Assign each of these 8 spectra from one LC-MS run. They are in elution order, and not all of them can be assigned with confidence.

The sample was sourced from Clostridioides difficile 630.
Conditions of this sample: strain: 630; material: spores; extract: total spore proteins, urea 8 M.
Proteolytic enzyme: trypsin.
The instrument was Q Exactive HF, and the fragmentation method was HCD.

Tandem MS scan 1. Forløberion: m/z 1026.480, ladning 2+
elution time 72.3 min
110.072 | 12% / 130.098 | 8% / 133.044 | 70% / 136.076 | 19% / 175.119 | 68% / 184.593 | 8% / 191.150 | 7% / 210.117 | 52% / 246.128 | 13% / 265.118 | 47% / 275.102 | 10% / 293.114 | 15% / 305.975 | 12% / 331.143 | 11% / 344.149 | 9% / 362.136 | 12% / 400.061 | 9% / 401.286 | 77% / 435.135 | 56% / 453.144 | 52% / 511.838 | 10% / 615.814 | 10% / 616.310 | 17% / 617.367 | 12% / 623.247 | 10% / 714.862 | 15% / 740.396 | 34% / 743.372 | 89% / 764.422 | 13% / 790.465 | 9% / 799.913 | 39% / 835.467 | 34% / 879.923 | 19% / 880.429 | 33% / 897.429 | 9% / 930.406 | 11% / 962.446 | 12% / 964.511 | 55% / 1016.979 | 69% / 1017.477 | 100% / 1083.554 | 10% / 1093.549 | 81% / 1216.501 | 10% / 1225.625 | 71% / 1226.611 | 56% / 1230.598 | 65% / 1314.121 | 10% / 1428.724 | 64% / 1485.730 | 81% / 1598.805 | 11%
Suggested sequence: EYC[Carbamidomethyl]LGPTHEEAFTDIIR with an M+1 precursor - high, 99%
Matched intensity: 78% | Backbone bonds with an ion: 12 of 16 | Protein match: Proline--tRNA ligase 1 (proS1, Q18CD2) | Species: Clostridioides difficile | Observed mass: 2050.945 Da (M+1 peak)
What each peak is:
110.072 | 12% = imm. H / 130.098 | 8% = ? / 133.044 | 70% = imm. C(cam) / 136.076 | 19% = imm. Y / 175.119 | 68% = y1 / 184.593 | 8% = ? / 191.150 | 7% = ? / 210.117 | 52% = ? / 246.128 | 13% = ? / 265.118 | 47% = a2 / 275.102 | 10% = b2-H2O / 293.114 | 15% = b2 / 305.975 | 12% = ? / 331.143 | 11% = internal-C[Carbamidomethyl]LG / 344.149 | 9% = ? / 362.136 | 12% = ? / 400.061 | 9% = ? / 401.286 | 77% = y3 / 435.135 | 56% = b3-H2O / 453.144 | 52% = b3 / 511.838 | 10% = ? / 615.814 | 10% = y10^2 / 616.310 | 17% = y10^2 13C / 617.367 | 12% = y5 / 623.247 | 10% = b5 / 714.862 | 15% = y12^2 / 740.396 | 34% = ? / 743.372 | 89% = y13^2 / 764.422 | 13% = y6 / 790.465 | 9% = ? / 799.913 | 39% = y14^2 / 835.467 | 34% = y7 / 879.923 | 19% = y15^2 / 880.429 | 33% = y15^2 13C / 897.429 | 9% = ? / 930.406 | 11% = ? / 962.446 | 12% = ? / 964.511 | 55% = y8 / 1016.979 | 69% = p-H2O^2 / 1017.477 | 100% = p-NH3^2 / 1083.554 | 10% = ? / 1093.549 | 81% = y9 / 1216.501 | 10% = b10 / 1225.625 | 71% = ? / 1226.611 | 56% = ? / 1230.598 | 65% = y10 / 1314.121 | 10% = ? / 1428.724 | 64% = y12 / 1485.730 | 81% = y13 / 1598.805 | 11% = y14

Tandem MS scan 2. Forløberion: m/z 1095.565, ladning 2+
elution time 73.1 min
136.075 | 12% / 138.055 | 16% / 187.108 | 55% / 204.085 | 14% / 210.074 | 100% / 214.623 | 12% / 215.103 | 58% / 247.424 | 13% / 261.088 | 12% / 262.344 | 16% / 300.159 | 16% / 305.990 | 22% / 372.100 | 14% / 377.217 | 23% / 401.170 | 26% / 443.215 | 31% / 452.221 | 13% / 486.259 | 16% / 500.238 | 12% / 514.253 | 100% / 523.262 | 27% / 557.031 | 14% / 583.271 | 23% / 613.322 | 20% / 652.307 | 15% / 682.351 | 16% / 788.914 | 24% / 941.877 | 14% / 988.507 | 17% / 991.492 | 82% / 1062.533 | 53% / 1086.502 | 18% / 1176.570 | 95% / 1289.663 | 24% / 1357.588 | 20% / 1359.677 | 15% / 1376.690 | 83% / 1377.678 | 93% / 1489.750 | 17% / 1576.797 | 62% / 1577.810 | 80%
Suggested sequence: DVIDAVSISLNAPNKEAYNR with an M+1 precursor - high, 99%
Matched intensity: 65% | Backbone bonds with an ion: 13 of 19 | Protein match: Radical SAM-family protein (CD630_03920, Q188H9) | Species: Clostridioides difficile | Observed mass: 2189.115 Da (M+1 peak)
What each peak is:
136.075 | 12% = imm. Y / 138.055 | 16% = ? / 187.108 | 55% = a2 / 204.085 | 14% = ? / 210.074 | 100% = ? / 214.623 | 12% = ? / 215.103 | 58% = b2 / 247.424 | 13% = ? / 261.088 | 12% = ? / 262.344 | 16% = ? / 300.159 | 16% = ? / 305.990 | 22% = ? / 372.100 | 14% = ? / 377.217 | 23% = ? / 401.170 | 26% = ? / 443.215 | 31% = b4 / 452.221 | 13% = y3 / 486.259 | 16% = a5 / 500.238 | 12% = ? / 514.253 | 100% = b5 / 523.262 | 27% = y4 / 557.031 | 14% = ? / 583.271 | 23% = ? / 613.322 | 20% = b6 / 652.307 | 15% = y5 / 682.351 | 16% = b7-H2O / 788.914 | 24% = y14^2 / 941.877 | 14% = ? / 988.507 | 17% = ? / 991.492 | 82% = y8 / 1062.533 | 53% = y9 / 1086.502 | 18% = ? / 1176.570 | 95% = y10 / 1289.663 | 24% = y11 / 1357.588 | 20% = ? / 1359.677 | 15% = y12-NH3 / 1376.690 | 83% = y12 / 1377.678 | 93% = ? / 1489.750 | 17% = y13 / 1576.797 | 62% = y14 / 1577.810 | 80% = y14 13C

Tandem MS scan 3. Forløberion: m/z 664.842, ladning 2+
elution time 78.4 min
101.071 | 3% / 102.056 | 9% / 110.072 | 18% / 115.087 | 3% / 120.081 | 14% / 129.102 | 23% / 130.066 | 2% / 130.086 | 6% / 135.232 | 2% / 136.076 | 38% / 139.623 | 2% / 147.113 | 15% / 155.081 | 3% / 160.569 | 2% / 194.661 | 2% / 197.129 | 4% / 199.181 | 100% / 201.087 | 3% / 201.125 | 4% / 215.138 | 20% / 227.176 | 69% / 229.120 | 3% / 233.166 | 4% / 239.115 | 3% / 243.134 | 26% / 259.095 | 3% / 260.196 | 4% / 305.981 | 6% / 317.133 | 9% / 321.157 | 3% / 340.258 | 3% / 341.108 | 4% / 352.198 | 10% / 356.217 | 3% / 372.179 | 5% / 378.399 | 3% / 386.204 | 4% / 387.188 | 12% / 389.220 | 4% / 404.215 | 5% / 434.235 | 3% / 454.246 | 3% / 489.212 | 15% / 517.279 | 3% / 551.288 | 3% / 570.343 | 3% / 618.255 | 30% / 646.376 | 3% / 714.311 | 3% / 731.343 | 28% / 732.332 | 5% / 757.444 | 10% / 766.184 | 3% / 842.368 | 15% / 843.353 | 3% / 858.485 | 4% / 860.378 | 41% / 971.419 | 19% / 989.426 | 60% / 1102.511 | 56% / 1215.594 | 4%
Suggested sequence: LLIEELED[Dehydrated]NMK - fairly high, 85%
Matched intensity: 73% | Backbone bonds with an ion: 8 of 10 | Observed mass: 1327.669 Da
What each peak is:
101.071 | 3% = ? / 102.056 | 9% = imm. E / 110.072 | 18% = ? / 115.087 | 3% = ? / 120.081 | 14% = ? / 129.102 | 23% = y1-H2O / 130.066 | 2% = ? / 130.086 | 6% = y1-NH3 / 135.232 | 2% = ? / 136.076 | 38% = ? / 139.623 | 2% = ? / 147.113 | 15% = y1 / 155.081 | 3% = ? / 160.569 | 2% = ? / 194.661 | 2% = ? / 197.129 | 4% = ? / 199.181 | 100% = a2 / 201.087 | 3% = ? / 201.125 | 4% = ? / 215.138 | 20% = internal-IE-CO / 227.176 | 69% = b2 / 229.120 | 3% = ? / 233.166 | 4% = ? / 239.115 | 3% = ? / 243.134 | 26% = internal-IE / 259.095 | 3% = internal-EE / 260.196 | 4% = ? / 305.981 | 6% = ? / 317.133 | 9% = ? / 321.157 | 3% = ? / 340.258 | 3% = b3 / 341.108 | 4% = internal-ED[Dehydrated]N / 352.198 | 10% = ? / 356.217 | 3% = internal-LIE / 372.179 | 5% = internal-IEE / 378.399 | 3% = ? / 386.204 | 4% = ? / 387.188 | 12% = ? / 389.220 | 4% = ? / 404.215 | 5% = ? / 434.235 | 3% = ? / 454.246 | 3% = ? / 489.212 | 15% = y4 / 517.279 | 3% = ? / 551.288 | 3% = ? / 570.343 | 3% = ? / 618.255 | 30% = y5 / 646.376 | 3% = ? / 714.311 | 3% = y6-NH3 / 731.343 | 28% = y6 / 732.332 | 5% = ? / 757.444 | 10% = ? / 766.184 | 3% = ? / 842.368 | 15% = y7-H2O / 843.353 | 3% = y7-NH3 / 858.485 | 4% = ? / 860.378 | 41% = y7 / 971.419 | 19% = y8-H2O / 989.426 | 60% = y8 / 1102.511 | 56% = y9 / 1215.594 | 4% = y10

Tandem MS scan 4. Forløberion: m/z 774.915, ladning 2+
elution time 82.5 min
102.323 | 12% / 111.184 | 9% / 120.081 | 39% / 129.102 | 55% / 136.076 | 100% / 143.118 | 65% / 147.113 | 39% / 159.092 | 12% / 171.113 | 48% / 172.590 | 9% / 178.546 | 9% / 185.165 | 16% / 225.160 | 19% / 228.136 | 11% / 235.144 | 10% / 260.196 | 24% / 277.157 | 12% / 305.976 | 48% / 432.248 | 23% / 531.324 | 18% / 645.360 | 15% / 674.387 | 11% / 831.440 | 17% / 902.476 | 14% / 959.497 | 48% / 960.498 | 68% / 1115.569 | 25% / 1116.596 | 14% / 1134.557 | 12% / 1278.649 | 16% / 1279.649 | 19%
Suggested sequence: GIVYGVGAWNVGDIK with an M+1 precursor - high, 99%
Matched intensity: 75% | Backbone bonds with an ion: 11 of 14 | Protein match: NADPH-dependent FMN reductase (CD630_31890, Q181V4) | Species: Clostridioides difficile | Observed mass: 1547.815 Da (M+1 peak)
What each peak is:
102.323 | 12% = ? / 111.184 | 9% = ? / 120.081 | 39% = ? / 129.102 | 55% = y1-H2O / 136.076 | 100% = imm. Y / 143.118 | 65% = a2 / 147.113 | 39% = y1 / 159.092 | 12% = imm. W / 171.113 | 48% = b2 / 172.590 | 9% = ? / 178.546 | 9% = ? / 185.165 | 16% = ? / 225.160 | 19% = ? / 228.136 | 11% = internal-VGA / 235.144 | 10% = ? / 260.196 | 24% = y2 / 277.157 | 12% = ? / 305.976 | 48% = ? / 432.248 | 23% = y4 / 531.324 | 18% = y5 / 645.360 | 15% = y6 / 674.387 | 11% = ? / 831.440 | 17% = y7 / 902.476 | 14% = y8 / 959.497 | 48% = y9 / 960.498 | 68% = y9 13C / 1115.569 | 25% = y11 / 1116.596 | 14% = b11 / 1134.557 | 12% = ? / 1278.649 | 16% = y12 / 1279.649 | 19% = y12 13C

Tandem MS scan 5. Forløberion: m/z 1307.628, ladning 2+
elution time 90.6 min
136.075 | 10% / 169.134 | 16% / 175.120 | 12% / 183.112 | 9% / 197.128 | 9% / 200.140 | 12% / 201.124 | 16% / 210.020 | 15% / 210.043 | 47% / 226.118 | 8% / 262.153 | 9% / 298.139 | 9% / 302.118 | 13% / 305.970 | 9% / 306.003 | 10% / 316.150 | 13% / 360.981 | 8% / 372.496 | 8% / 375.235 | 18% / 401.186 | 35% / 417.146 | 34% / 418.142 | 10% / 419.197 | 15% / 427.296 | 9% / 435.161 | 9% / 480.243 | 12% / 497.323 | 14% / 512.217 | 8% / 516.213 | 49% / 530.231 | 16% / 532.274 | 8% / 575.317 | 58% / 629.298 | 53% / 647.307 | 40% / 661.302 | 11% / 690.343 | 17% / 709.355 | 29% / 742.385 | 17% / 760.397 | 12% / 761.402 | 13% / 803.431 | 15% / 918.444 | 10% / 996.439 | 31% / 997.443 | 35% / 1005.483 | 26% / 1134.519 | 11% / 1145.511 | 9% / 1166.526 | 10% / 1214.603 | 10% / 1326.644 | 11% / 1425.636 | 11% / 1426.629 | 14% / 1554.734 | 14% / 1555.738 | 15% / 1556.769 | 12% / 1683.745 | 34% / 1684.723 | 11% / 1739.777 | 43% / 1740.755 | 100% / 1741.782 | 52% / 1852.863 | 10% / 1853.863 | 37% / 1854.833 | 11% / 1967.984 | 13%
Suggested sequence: IDSMTVLIGGAEYQESDIDAELSR with an M+2 precursor - low, 55% / IDSMTVLIGGAEYQ[Deamidated]ESDIDAELSR with an M+1 precursor - low, 40%
Deamidation and a 13C precursor both add about 1 Da.
Protein match: Indole pyruvate ferredoxin/flavodoxin oxidoreductase (iorB, Q181W6) | Species: Clostridioides difficile | Observed mass: 2613.241 Da (M+2 peak)
What each peak is for the leading candidate:
136.075 | 10% = imm. Y / 169.134 | 16% = ? / 175.120 | 12% = y1 / 183.112 | 9% = ? / 197.128 | 9% = ? / 200.140 | 12% = ? / 201.124 | 16% = a2 / 210.020 | 15% = ? / 210.043 | 47% = ? / 226.118 | 8% = ? / 262.153 | 9% = y2 / 298.139 | 9% = b3-H2O / 302.118 | 13% = ? / 305.970 | 9% = ? / 306.003 | 10% = ? / 316.150 | 13% = b3 / 360.981 | 8% = ? / 372.496 | 8% = ? / 375.235 | 18% = y3 / 401.186 | 35% = ? / 417.146 | 34% = ? / 418.142 | 10% = ? / 419.197 | 15% = internal-SMTV / 427.296 | 9% = internal-TVLI / 435.161 | 9% = ? / 480.243 | 12% = ? / 497.323 | 14% = ? / 512.217 | 8% = ? / 516.213 | 49% = ? / 530.231 | 16% = b5-H2O / 532.274 | 8% = ? / 575.317 | 58% = y5 / 629.298 | 53% = b6-H2O / 647.307 | 40% = b6 / 661.302 | 11% = ? / 690.343 | 17% = y6 / 709.355 | 29% = ? / 742.385 | 17% = b7-H2O / 760.397 | 12% = b7 / 761.402 | 13% = b7 13C / 803.431 | 15% = y7 / 918.444 | 10% = y8 / 996.439 | 31% = ? / 997.443 | 35% = ? / 1005.483 | 26% = y9 / 1134.519 | 11% = y10 / 1145.511 | 9% = ? / 1166.526 | 10% = ? / 1214.603 | 10% = ? / 1326.644 | 11% = ? / 1425.636 | 11% = y12 / 1426.629 | 14% = y12 13C / 1554.734 | 14% = ? / 1555.738 | 15% = ? / 1556.769 | 12% = ? / 1683.745 | 34% = ? / 1684.723 | 11% = ? / 1739.777 | 43% = y16 / 1740.755 | 100% = ? / 1741.782 | 52% = ? / 1852.863 | 10% = y17 / 1853.863 | 37% = y17 13C / 1854.833 | 11% = ? / 1967.984 | 13% = ?

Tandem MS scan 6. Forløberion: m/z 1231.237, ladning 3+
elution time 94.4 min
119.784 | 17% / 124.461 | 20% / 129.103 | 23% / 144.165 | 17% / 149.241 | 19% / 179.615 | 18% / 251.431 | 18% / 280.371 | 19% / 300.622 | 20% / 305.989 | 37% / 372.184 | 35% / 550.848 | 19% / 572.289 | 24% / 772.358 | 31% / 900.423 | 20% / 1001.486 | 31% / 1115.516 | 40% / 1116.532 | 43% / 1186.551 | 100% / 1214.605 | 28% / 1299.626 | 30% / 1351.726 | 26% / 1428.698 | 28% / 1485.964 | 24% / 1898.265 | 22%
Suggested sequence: DGKAPEAGDIFIC[Carbamidomethyl]EEQASTLEEIANTQAESFYR with an M+2 precursor - fairly high, 90%
Matched intensity: 52% | Backbone bonds with an ion: 10 of 32 | Protein match: Glutathione hydrolase proenzyme (ggt, Q18C54) | Species: Clostridioides difficile | Observed mass: 3690.689 Da (M+2 peak)
What each peak is:
119.784 | 17% = ? / 124.461 | 20% = ? / 129.103 | 23% = ? / 144.165 | 17% = ? / 149.241 | 19% = ? / 179.615 | 18% = ? / 251.431 | 18% = ? / 280.371 | 19% = ? / 300.622 | 20% = ? / 305.989 | 37% = ? / 372.184 | 35% = b4 / 550.848 | 19% = ? / 572.289 | 24% = y4 / 772.358 | 31% = y6 / 900.423 | 20% = y7 / 1001.486 | 31% = y8 / 1115.516 | 40% = y9 / 1116.532 | 43% = ? / 1186.551 | 100% = y10 / 1214.605 | 28% = b12 / 1299.626 | 30% = y11 / 1351.726 | 26% = ? / 1428.698 | 28% = y12 / 1485.964 | 24% = ? / 1898.265 | 22% = ?

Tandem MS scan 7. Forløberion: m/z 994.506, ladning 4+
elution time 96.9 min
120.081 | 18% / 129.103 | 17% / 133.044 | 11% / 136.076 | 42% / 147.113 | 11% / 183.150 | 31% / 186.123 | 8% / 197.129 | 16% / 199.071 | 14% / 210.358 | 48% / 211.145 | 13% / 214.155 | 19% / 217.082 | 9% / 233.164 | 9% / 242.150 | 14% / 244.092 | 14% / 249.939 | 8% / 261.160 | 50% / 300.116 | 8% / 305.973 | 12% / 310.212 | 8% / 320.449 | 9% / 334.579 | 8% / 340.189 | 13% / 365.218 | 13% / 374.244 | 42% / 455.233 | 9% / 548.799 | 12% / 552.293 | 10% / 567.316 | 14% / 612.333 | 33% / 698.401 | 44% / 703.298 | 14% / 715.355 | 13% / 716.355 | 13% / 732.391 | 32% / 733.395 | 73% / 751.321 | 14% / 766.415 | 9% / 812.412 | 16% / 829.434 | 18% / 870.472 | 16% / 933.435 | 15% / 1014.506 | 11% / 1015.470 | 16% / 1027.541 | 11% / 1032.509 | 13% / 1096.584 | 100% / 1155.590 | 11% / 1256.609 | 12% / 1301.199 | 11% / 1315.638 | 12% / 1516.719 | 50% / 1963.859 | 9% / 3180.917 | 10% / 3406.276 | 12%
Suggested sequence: QLSEFDVNVVNEPIVVDKNIITSYC[Carbamidomethyl]PETAPHVAFK with an M+2 precursor - medium, 70% / QLSEFDVNVVN[Deamidated]EPIVVDKNIITSYC[Carbamidomethyl]PETAPHVAFK with an M+1 precursor - very low, 10% / QLSEFDVNVVNEPIVVDKN[Deamidated]IITSYC[Carbamidomethyl]PETAPHVAFK with an M+1 precursor - very low, 10%
Deamidation and a 13C precursor both add about 1 Da.
Protein match: Protease/amidase (CD630_33570, Q180K2) | Species: Clostridioides difficile | Observed mass: 3973.995 Da (M+2 peak)
What each peak is for the leading candidate:
120.081 | 18% = imm. F / 129.103 | 17% = y1-H2O / 133.044 | 11% = imm. C(cam) / 136.076 | 42% = imm. Y / 147.113 | 11% = y1 / 183.150 | 31% = ? / 186.123 | 8% = ? / 197.129 | 16% = ? / 199.071 | 14% = ? / 210.358 | 48% = ? / 211.145 | 13% = ? / 214.155 | 19% = a2 / 217.082 | 9% = ? / 233.164 | 9% = ? / 242.150 | 14% = b2 / 244.092 | 14% = ? / 249.939 | 8% = ? / 261.160 | 50% = ? / 300.116 | 8% = ? / 305.973 | 12% = ? / 310.212 | 8% = internal-PIV / 320.449 | 9% = ? / 334.579 | 8% = ? / 340.189 | 13% = internal-EPI / 365.218 | 13% = y3 / 374.244 | 42% = ? / 455.233 | 9% = ? / 548.799 | 12% = y10^2 / 552.293 | 10% = internal-PHVAF / 567.316 | 14% = ? / 612.333 | 33% = ? / 698.401 | 44% = y6 / 703.298 | 14% = b6-NH3 / 715.355 | 13% = ? / 716.355 | 13% = ? / 732.391 | 32% = ? / 733.395 | 73% = ? / 751.321 | 14% = ? / 766.415 | 9% = ? / 812.412 | 16% = ? / 829.434 | 18% = ? / 870.472 | 16% = ? / 933.435 | 15% = b8 / 1014.506 | 11% = b9-H2O / 1015.470 | 16% = b9-NH3 / 1027.541 | 11% = ? / 1032.509 | 13% = b9 / 1096.584 | 100% = y10 / 1155.590 | 11% = ? / 1256.609 | 12% = y11 / 1301.199 | 11% = ? / 1315.638 | 12% = ? / 1516.719 | 50% = ? / 1963.859 | 9% = ? / 3180.917 | 10% = ? / 3406.276 | 12% = ?

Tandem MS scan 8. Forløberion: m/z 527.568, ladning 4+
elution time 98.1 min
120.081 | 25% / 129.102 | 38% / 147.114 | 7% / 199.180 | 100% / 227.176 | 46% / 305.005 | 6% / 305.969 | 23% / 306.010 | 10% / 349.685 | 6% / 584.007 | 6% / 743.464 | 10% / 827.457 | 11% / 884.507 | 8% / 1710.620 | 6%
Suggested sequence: LLILTNHTEISKDLLALAK with an M+1 precursor - low, 60%
Observed mass: 2106.243 Da (M+1 peak)
What each peak is:
120.081 | 25% = ? / 129.102 | 38% = y1-H2O / 147.114 | 7% = y1 / 199.180 | 100% = a2 / 227.176 | 46% = b2 / 305.005 | 6% = ? / 305.969 | 23% = ? / 306.010 | 10% = ? / 349.685 | 6% = ? / 584.007 | 6% = ? / 743.464 | 10% = y7 / 827.457 | 11% = y15^2 / 884.507 | 8% = ? / 1710.620 | 6% = ?